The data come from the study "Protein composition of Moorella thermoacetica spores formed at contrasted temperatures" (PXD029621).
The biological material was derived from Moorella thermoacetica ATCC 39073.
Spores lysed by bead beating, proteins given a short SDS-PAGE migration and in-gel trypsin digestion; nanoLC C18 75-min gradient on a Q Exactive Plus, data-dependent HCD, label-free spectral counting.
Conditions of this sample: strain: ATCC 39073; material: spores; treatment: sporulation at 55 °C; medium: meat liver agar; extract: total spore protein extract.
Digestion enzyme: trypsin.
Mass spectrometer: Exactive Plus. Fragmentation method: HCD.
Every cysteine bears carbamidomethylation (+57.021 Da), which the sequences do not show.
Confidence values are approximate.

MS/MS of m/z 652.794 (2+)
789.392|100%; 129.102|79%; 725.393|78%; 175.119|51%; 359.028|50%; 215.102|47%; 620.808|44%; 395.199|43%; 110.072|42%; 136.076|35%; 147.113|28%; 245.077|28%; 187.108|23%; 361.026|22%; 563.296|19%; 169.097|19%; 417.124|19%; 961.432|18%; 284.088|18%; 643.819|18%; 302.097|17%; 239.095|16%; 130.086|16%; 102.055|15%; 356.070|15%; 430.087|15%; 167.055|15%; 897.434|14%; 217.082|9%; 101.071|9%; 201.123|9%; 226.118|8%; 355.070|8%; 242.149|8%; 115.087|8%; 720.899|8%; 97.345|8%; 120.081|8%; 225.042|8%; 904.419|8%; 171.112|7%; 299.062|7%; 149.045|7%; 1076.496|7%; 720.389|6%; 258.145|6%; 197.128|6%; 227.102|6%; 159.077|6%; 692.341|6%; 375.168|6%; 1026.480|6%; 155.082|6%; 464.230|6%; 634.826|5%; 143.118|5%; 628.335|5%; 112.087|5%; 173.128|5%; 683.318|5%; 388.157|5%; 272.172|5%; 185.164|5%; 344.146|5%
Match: VDEGDPEVM[Oxidation]AAR
Confidence in the match: almost certain, 99%
Runners-up: none
Modifications: oxidation on M9 | Formula: C52H85N15O22S | Explained intensity: 42% | Backbone bonds with an ion: 8 of 11 | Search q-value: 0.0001
Peak identities:
789.39  y7
725.39  y7-CH4SO
175.12  y1
215.10  b2
395.20  y7^2
187.11  a2
563.30  y5
417.12  internal-DEGD
961.43  y9
284.09  internal-DEG-H2O
302.10  internal-DEG
102.06  Imm-E
904.42  y8
692.34  y6
1026.48  y10-CH4SO
464.23  y4
112.09  Imm-R-NH3
344.15  b3